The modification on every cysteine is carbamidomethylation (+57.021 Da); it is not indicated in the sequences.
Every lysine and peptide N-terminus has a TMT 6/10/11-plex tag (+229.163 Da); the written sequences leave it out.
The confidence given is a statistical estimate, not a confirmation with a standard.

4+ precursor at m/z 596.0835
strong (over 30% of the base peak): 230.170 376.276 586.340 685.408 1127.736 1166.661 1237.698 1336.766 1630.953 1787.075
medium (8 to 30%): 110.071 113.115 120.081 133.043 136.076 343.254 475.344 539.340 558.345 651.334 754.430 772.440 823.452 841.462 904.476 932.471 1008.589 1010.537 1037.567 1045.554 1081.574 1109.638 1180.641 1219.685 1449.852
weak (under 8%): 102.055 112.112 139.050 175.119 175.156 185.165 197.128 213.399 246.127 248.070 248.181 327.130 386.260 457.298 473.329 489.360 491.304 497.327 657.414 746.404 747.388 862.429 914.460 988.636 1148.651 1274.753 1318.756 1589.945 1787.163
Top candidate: LGGEVSCLVAGTKCDK, 99%
Elemental formula: C93[13C]12H180N23[15N]3O31S2
Calculated mass: 2380.3063 Da
Mass error: -0.6 ppm
Backbone bonds with an ion: 14 of 15
Protein match: Electron transfer flavoprotein subunit alpha, mitochondrial (ETFA, P13804)
Position in protein: 47-62
Organism: Homo sapiens
Neutral mass: 2380.305 Da
Order not fixed by the main ion series: none
Peak annotations: 376.276 y1; 491.304 y2; 651.334 y3; 1008.589 y4; 1109.638 y5; 1166.661 y6; 1237.698 y7; 1336.766 y8; 1449.852 y9; 343.254 b1; 457.298 b3; 586.340 b4; 685.408 b5; 772.440 b6; 932.471 b7; 1045.554 b8; 1148.651 y6-H2O; 1219.685 y7-H2O; 1318.756 y8-H2O; 754.430 b6-H2O; 914.460 b7-H2O; 558.345 a4; 657.414 a5; 904.476 a7; 248.070 int SC; 102.055 E immonium; 133.043 C(cam) immonium; 230.170 whole tag

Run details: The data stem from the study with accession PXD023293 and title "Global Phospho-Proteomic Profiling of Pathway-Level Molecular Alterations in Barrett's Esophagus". The material is from Homo sapiens. Sample details: material: esophageal biopsy; multiplexed: Barrett's esophagus, paired adjacent normal and non-Barrett's control biopsies. Enzyme: trypsin. Run on Q Exactive HF-X. Where isotope peaks gave a fragment's charge, it was converted to its singly charged m/z.